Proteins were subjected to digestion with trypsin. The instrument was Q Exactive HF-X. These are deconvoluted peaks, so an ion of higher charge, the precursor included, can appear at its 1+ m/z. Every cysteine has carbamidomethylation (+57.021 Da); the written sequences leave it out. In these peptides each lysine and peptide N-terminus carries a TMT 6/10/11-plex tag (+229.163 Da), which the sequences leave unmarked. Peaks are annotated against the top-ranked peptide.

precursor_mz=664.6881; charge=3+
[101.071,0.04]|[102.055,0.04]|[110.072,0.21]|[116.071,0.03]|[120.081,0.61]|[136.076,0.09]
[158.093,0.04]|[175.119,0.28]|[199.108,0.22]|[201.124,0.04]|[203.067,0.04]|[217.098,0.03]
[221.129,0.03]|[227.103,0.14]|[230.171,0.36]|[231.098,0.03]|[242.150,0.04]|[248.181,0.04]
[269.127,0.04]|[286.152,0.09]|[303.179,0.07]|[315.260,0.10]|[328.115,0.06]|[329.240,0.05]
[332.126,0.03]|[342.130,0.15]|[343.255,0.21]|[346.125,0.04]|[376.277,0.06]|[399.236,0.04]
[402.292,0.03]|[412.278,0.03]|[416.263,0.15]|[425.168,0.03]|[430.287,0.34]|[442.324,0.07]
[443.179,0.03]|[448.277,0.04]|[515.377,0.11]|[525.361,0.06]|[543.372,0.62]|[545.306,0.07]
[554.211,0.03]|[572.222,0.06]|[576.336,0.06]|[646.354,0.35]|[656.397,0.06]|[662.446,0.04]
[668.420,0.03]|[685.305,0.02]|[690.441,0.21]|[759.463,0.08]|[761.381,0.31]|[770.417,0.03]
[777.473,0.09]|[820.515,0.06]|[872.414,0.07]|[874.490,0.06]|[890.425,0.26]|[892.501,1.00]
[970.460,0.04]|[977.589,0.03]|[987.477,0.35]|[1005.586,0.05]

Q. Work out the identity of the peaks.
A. 175.119 is y1 +R, 303.179 is y2 +Q, 416.263 is y3 +L, 545.306 is y4 +E, 646.354 is y5 +T, 761.381 is y6 +D, 890.425 is y7 +E, 987.477 is y8 +P, 343.255 is b1 +L, 430.287 is b2 +S, 543.372 is b3 +L, 690.441 is b4 +F, 777.473 is b5 +S, 892.501 is b6 +D, 1005.586 is b7 +L, 158.093 is y1-NH3, 286.152 is y2-NH3, 399.236 is y3-NH3, 872.414 is y7-H2O, 412.278 is b2-H2O, 525.361 is b3-H2O, 759.463 is b5-H2O, 874.490 is b6-H2O, 315.260 is a1, 402.292 is a2, 515.377 is a3, 662.446 is a4, 977.589 is a7, 199.108 is int PE-CO, 201.124 is int SL, 203.067 is int SD, 227.103 is int PE, 231.098 is int TE, 242.150 is int LQ, 328.115 is int EDT-H2O, 342.130 is int PED, 346.125 is int EDT, 443.179 is int PEDT, 572.222 is int PEDTE, 685.305 is int PEDTEL, 101.071 is Q immonium, 102.055 is E immonium, 120.081 is F immonium, 230.171 is whole tag

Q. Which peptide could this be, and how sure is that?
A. LSLFSDLPEDTELQR (prob. 0.99)

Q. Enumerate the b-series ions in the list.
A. b1, b2, b3, b4, b5, b6 and b7.